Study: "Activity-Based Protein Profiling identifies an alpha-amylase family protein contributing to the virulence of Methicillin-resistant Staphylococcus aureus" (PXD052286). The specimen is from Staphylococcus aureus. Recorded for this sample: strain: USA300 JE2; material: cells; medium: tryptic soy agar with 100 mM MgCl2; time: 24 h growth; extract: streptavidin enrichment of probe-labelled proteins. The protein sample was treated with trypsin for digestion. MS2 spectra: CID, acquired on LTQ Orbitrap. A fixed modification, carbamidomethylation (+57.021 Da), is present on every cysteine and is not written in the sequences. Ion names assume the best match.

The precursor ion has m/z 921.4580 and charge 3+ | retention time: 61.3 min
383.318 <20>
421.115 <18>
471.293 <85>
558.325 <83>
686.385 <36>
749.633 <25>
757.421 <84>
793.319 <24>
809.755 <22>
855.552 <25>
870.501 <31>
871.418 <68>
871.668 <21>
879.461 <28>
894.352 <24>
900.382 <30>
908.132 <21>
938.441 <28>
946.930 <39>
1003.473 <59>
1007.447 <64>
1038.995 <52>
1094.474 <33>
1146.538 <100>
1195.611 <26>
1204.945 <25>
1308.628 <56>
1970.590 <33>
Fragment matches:
* 471.293 = y4
* 558.325 = y5 +S
* 686.385 = y6 +Q
* 757.421 = y7 +A
* 870.501 = y8 +L
* 1195.611 = y21^2
* 793.319 = b7
* 894.352 = b8 +T
* 1007.447 = b9 +L
* 1094.474 = b10 +S
Top hit: DADACFITLSEQIDAEILAQSPNLK
Estimated confidence: 90%
Molecular formula: C119H192N30O43S; Monoisotopic mass: 2761.3480 Da; Precursor error: +1.5 ppm; Matched intensity: 42%; Backbone bonds with an ion: 10 of 24; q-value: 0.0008